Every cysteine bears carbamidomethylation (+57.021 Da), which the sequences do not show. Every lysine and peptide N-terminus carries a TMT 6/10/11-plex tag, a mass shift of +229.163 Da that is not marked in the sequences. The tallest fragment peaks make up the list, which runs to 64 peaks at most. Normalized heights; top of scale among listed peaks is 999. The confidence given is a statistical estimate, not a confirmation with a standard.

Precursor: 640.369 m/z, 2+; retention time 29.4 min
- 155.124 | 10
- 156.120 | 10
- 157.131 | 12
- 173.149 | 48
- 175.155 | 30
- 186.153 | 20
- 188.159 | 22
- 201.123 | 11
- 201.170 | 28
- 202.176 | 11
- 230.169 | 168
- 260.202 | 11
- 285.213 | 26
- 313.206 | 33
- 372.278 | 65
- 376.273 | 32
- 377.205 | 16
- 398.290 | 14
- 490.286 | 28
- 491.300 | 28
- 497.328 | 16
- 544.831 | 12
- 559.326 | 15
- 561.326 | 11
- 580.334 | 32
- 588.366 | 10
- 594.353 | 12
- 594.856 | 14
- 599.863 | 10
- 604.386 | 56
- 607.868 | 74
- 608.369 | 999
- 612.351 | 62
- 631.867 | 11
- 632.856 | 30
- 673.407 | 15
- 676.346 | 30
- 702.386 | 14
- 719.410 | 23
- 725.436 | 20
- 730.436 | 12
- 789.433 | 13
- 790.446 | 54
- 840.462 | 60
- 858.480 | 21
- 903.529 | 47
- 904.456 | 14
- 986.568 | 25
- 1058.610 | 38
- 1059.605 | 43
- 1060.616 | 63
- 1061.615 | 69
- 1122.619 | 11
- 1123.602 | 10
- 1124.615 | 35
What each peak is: 376.273 y1+ | 491.300 y2+ | 604.386 y3+ | 719.410 y4+ | 790.446 y5+ | 903.529 y6+ | 377.205 b1+ | 490.286 b2+ | 561.326 b3+ | 676.346 b4+ | 789.433 b5+ | 904.456 b6+ | 702.386 y4-NH3+ | 497.328 b3-CH4SO+ | 612.351 b4-CH4SO+ | 725.436 b5-CH4SO+ | 840.462 b6-CH4SO+ | 608.369 parent-CH4SO++ | 230.169 whole tag
Suggested sequence: M[+15.9949]IADIDK
Conf.: very likely
Modified residues: oxidation on M1 | Formula: C50[13C]8H100N10[15N]2O17S | Calculated monoisotopic mass: 1278.7259 Da | Bond coverage: 6 of 6 | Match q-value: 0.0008 | Measured neutral mass: 1278.723 Da

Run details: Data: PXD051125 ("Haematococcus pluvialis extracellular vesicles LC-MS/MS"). Proteins were cut into peptides with trypsin.